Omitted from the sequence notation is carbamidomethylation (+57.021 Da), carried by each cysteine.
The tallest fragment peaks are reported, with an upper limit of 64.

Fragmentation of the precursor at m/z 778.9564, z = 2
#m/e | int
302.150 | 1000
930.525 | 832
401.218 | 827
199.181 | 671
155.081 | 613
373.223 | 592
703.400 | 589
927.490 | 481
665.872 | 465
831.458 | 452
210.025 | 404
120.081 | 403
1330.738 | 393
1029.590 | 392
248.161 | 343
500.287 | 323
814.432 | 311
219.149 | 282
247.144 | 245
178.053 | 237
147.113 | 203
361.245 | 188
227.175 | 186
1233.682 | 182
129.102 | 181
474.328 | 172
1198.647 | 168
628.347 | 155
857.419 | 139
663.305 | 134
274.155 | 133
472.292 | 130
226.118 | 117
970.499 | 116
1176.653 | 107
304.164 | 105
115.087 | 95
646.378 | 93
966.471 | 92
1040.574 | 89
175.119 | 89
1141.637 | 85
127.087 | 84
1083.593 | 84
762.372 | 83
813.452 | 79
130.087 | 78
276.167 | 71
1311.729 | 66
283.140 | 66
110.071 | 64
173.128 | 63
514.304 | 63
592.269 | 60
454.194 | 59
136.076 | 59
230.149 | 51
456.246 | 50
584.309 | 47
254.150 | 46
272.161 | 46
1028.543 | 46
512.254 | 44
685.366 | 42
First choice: IIPGFVVQGGDILTK, 99%
Chemical formula: C73H121N17O20 | Error: +0.6 ppm | Bond coverage: 12 of 14 | From protein: Peptidyl-prolyl cis-trans isomerase (LtaPh_2214200, A0A640KGD5) | Position in protein: 84-98 | Species: Leishmania tarentolae | Observed mass: 1555.898 Da | Order not fixed by the main ion series: G10-D11
Interpreted peaks: 120.081 = F immonium, 127.087 = PG-CO internal, 129.102 = y(1)-H2O, 130.087 = y(1)-NH3, 147.113 = y(1), 155.081 = PG internal, 199.181 = a(2), 227.175 = b(2), 230.149 = y(2)-H2O, 248.161 = y(2), 302.150 = PGF internal, 361.245 = y(3), 401.218 = PGFV internal, 474.328 = y(4), 500.287 = PGFVV internal, 628.347 = PGFVVQ internal, 646.378 = y(6), 665.872 = y(13) 2+, 703.400 = y(7), 813.452 = y(8)-H2O, 814.432 = y(8)-NH3, 831.458 = y(8), 930.525 = y(9), 1029.590 = y(10), 1083.593 = b(11), 1176.653 = y(11), 1233.682 = y(12), 1330.738 = y(13)
Probably co-isolated: VFLGTLPNLAVEER, charge 2, m/z 779.44; its peaks: 175.119 = y(1), 247.144 = b(2), 304.164 = y(2), 927.490 = y(8), 1040.574 = y(9), 1198.647 = y(11), 1311.729 = y(12)

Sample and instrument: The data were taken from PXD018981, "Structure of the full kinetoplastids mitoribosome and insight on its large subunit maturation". The study covers Leishmania tarentolae and Trypanosoma cruzi cruzi. Proteolysis: trypsin. Peptides were fragmented with HCD and the spectra were recorded on Q Exactive.